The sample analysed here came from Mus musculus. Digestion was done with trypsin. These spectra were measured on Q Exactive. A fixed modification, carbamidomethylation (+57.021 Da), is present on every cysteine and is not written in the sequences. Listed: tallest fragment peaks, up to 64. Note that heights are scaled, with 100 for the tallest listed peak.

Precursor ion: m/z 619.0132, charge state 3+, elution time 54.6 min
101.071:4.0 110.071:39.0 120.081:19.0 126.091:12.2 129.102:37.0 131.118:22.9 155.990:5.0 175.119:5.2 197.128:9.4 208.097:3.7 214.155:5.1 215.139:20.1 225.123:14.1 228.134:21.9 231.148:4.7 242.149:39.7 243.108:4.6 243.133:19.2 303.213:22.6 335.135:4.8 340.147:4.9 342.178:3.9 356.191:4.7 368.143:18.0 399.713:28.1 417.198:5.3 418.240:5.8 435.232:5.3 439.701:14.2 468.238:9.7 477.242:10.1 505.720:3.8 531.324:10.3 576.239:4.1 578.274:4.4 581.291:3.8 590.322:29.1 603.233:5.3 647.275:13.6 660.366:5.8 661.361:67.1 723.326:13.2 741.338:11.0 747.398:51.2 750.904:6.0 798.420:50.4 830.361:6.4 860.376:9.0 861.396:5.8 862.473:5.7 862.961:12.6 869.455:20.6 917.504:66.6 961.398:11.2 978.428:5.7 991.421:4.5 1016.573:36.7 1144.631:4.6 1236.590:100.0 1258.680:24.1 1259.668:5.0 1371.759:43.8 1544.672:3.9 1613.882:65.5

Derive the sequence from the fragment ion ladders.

The precursor m/z of 619.0132 at charge 3+ translates to a neutral mass of 1854.018 Da.

y series | from C-terminus | start H2O + H+ (19.018):
y2 303.213: +284.195 = a gap consistent with K + R
y3 418.240: +115.027 = D
y4 531.324: +113.084 = L/I
y5 660.366: +129.042 = E
y6 747.398: +87.032 = S
y ion 917.504: +170.106 = a gap consistent with A + V, or G + L/I
y ion 1016.573: +99.069 = V
y ion 1144.631: +128.058 = Q
y ion 1258.680: +114.049 = N
y ion 1371.759: +113.079 = L/I
y ion 1613.882: +242.123 = a gap consistent with E + L/I, or K + N
Final y -> MH+: 241.14 = a gap consistent with L/I + Q

Partial sequence: [gap 241.14][gap 242.123]LNQV[gap 170.106]SELD[gap 284.195]. I and L are not distinguished.

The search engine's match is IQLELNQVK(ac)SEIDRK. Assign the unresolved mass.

- IQ: calculated 241.143, observed 241.14
- LE: calculated 242.127, observed 242.123
- K(ac): calculated 170.106, observed 170.106
- RK: calculated 284.196, observed 284.195
Peptide mass: 1854.021 Da (calculated).

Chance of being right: 99%
Labelled peaks: imm(Q) 101.071; imm(K(ac)-NH3) 126.091; y1-H2O 129.102; a2 214.155; b2-NH3 225.123; b2 242.149; y2 303.213; int. NQV 342.178; int. LNQ 356.191; y3 418.240; y4 531.324; y5 660.366; y6 747.398; y12²⁺ 750.904; y14-H2O²⁺ 862.473; y14-NH3²⁺ 862.961; y7 917.504; y8 1016.573; y9 1144.631; y10 1258.680; y11 1371.759; y13 1613.882